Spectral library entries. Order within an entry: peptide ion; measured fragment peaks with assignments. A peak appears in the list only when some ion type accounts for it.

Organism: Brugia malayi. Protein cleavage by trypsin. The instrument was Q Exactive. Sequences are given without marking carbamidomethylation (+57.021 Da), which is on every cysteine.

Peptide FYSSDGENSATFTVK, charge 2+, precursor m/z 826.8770
136.08 ... 999 = Y immonium, 120.08 ... 989 = F immonium, 283.14 ... 969 = a2, 1342.61 ... 666 = y13, 311.14 ... 356 = b2
1053.52 ... 273 = y10, 1255.58 ... 241 = y12, 147.11 ... 205 = y1, 817.87 ... 203 = parent-H2O²⁺, 1168.55 ... 165 = y11
671.81 ... 152 = y13²⁺, 347.23 ... 152 = y3, 398.17 ... 136 = b3, 867.46 ... 126 = y8, 595.34 ... 124 = y5
494.30 ... 119 = y4, 753.41 ... 109 = y7, 600.23 ... 102 = b5, 130.09 ... 97 = y1-NH3, 753.34 ... 79 = y14²⁺
666.38 ... 79 = y6, 246.18 ... 75 = y2, 129.10 ... 60 = y1-H2O, 272.09 ... 59 = SSD-H2O internal, 996.49 ... 57 = y9
187.07 ... 52 = GE internal, 231.11 ... 50 = TF-H2O internal, 662.80 ... 47 = y13-H2O²⁺, 249.12 ... 46 = TF internal, 1324.60 ... 44 = y13-H2O
251.10 ... 44 = YS internal, 202.08 ... 40 = NS internal, 141.07 ... 38 = SA-H2O internal, 744.34 ... 37 = y14-H2O²⁺, 582.22 ... 35 = b5-H2O
290.10 ... 34 = SSD internal, 301.11 ... 31 = GEN internal, 223.11 ... 30 = YS-CO internal, 159.08 ... 29 = SA internal, 476.28 ... 26 = y4-H2O
102.06 ... 26 = E immonium, 735.41 ... 26 = y7-H2O
Est. probability: 99%

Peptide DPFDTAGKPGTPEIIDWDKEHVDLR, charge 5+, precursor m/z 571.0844
288.20 ... 999 = y2, 120.08 ... 879 = F immonium, 185.09 ... 459 = a2, 656.82 ... 458 = y10²⁺, 110.07 ... 315 = H immonium
159.09 ... 281 = W immonium, 213.09 ... 258 = b2, 227.10 ... 256 = PE internal, 713.36 ... 238 = y11²⁺, 599.30 ... 205 = y9²⁺
639.36 ... 190 = y5, 175.12 ... 187 = y1, 360.15 ... 181 = b3, 186.12 ... 173 = GK internal, 768.40 ... 148 = y6
155.08 ... 136 = PG internal, 102.06 ... 135 = E immonium, 548.48 ... 134 = y24⁵⁺ iso2, 506.26 ... 130 = y8²⁺, 1011.52 ... 125 = y8
256.13 ... 121 = PGT internal, 263.10 ... 115 = FD internal, 595.31 ... 115 = PGTPEI internal, 475.18 ... 113 = b4, 274.12 ... 112 = DW-CO internal
403.23 ... 109 = y3, 548.28 ... 106 = y24⁵⁺ iso1, 199.11 ... 106 = TP internal, 769.90 ... 96 = y12²⁺, 674.01 ... 94 = y17³⁺
475.91 ... 89 = y11³⁺, 235.11 ... 88 = FD-CO internal, 237.13 ... 88 = HV internal, 502.30 ... 82 = y4, 588.97 ... 81 = y14³⁺
896.49 ... 81 = y7, 448.75 ... 80 = y7²⁺, 548.08 ... 79 = y24⁵⁺, 340.19 ... 75 = PEI internal, 576.23 ... 73 = b5
482.22 ... 70 = PGTPE internal, 267.11 ... 69 = EH internal, 302.11 ... 67 = DW internal, 209.09 ... 67 = PE-H2O internal, 544.26 ... 61 = b11²⁺
249.10 ... 58 = EH-H2O internal, 535.25 ... 56 = b11-H2O²⁺, 209.14 ... 54 = HV-CO internal, 271.18 ... 54 = y2-NH3, 238.12 ... 49 = PGT-H2O internal
647.27 ... 48 = b6, 201.12 ... 48 = ID-CO internal, 229.12 ... 48 = ID internal, 244.13 ... 46 = DK internal
Est. probability: 99%